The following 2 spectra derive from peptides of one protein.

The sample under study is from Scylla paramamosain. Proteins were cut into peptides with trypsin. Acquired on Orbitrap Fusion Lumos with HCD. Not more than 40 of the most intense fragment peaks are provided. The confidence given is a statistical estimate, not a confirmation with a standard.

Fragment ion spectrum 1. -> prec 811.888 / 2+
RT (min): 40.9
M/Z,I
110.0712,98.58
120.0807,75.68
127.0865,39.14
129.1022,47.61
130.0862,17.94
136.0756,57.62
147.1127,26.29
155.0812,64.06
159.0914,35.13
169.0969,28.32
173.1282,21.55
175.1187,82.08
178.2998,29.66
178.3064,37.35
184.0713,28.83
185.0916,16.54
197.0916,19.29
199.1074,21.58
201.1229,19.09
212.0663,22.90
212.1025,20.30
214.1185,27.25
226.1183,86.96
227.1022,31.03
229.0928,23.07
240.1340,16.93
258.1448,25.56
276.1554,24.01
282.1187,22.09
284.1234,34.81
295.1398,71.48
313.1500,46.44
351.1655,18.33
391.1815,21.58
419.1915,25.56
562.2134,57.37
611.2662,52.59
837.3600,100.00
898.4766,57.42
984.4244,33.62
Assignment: VNPGASIFPEGYDEK
How sure: 99%
Peak annotations:
m/z 120.0807: immonium F
m/z 129.1022: y1-H2O+
m/z 130.0862: y1-NH3+
m/z 136.0756: immonium Y
m/z 147.1127: y1+
m/z 197.0916: b2-NH3+
m/z 214.1185: b2+
m/z 226.1183: PGA internal
m/z 258.1448: y2-H2O+
m/z 276.1554: y2+
m/z 284.1234: PEG internal
m/z 313.1500: PGAS internal
m/z 351.1655: b4-NH3+
m/z 391.1815: y3+
m/z 562.2134: PEGYD internal
m/z 611.2662: y5+
m/z 837.3600: y7+
m/z 984.4244: y8+

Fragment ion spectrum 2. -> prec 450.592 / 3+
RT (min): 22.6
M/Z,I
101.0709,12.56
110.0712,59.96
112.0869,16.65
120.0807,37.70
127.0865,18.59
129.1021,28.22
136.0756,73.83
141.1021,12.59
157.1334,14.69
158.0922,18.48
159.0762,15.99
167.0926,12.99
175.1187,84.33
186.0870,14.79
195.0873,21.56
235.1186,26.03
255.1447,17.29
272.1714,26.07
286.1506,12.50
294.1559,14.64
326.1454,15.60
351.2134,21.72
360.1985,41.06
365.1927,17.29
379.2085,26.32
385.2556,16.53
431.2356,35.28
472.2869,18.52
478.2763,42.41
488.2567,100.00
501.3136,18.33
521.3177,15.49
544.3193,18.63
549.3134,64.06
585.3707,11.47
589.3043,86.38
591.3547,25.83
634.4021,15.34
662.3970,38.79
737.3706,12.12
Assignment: ALGHVALVTGAGQR
How sure: 99%
Peak annotations:
m/z 101.0709: immonium Q
m/z 110.0712: immonium H
m/z 112.0869: immonium R-NH3
m/z 157.1334: a2+
m/z 158.0922: y1-NH3+
m/z 159.0762: TG internal
m/z 167.0926: GH-CO internal
m/z 175.1187: y1+
m/z 186.0870: GQ internal
m/z 195.0873: GH internal
m/z 286.1506: y2-NH3+
m/z 294.1559: GHV internal
m/z 351.2134: a4+
m/z 360.1985: y3+
m/z 365.1927: GHVA internal
m/z 379.2085: b4+
m/z 431.2356: y4+
m/z 478.2763: b5+
m/z 488.2567: y5+
m/z 521.3177: a6+
m/z 549.3134: b6+
m/z 589.3043: y6+
m/z 634.4021: a7+
m/z 662.3970: b7+

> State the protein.
Uncharacterized protein (O3P69_013818, A0AAW0SRB9).

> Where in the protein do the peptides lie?
ALGHVALVTGAGQR (70-83), VNPGASIFPEGYDEK (251-265).

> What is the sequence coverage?
That is 29 of 315 residues, so 9%.